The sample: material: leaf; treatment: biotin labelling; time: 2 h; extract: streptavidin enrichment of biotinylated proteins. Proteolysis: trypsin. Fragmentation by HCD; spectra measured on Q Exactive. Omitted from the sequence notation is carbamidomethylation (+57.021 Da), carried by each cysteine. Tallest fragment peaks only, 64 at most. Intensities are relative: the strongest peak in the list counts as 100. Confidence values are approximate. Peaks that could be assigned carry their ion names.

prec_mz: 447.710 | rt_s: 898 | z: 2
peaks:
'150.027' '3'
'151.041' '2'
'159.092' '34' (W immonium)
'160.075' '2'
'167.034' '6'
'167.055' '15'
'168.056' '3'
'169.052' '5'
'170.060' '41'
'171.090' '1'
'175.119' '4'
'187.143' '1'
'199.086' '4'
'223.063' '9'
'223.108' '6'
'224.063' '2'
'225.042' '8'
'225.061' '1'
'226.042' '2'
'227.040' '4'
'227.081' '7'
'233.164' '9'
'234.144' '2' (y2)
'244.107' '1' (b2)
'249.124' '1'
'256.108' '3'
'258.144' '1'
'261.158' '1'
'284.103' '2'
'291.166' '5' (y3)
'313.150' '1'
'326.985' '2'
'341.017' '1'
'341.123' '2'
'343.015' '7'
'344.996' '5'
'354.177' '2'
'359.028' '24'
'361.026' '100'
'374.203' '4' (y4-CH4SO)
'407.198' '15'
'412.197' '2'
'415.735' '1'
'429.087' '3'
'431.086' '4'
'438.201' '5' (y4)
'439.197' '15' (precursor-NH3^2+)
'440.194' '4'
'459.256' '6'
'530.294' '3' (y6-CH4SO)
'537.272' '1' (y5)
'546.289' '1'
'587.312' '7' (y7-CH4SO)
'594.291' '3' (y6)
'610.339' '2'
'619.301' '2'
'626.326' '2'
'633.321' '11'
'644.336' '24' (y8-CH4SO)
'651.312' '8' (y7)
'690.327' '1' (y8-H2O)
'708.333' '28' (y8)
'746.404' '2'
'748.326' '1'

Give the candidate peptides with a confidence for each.
WGGGVM[Oxidation]GSK (99%)

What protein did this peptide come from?
60S ribosomal protein L7a (LOC104222388, A0A1U7VZX4, Nicotiana sylvestris), residues 229 to 237; the same sequence is also encoded elsewhere (other genes: 4).

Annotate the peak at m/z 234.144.
m/z 234.144 is due to y2, that is, the last 2 residues (SK), charge 1+.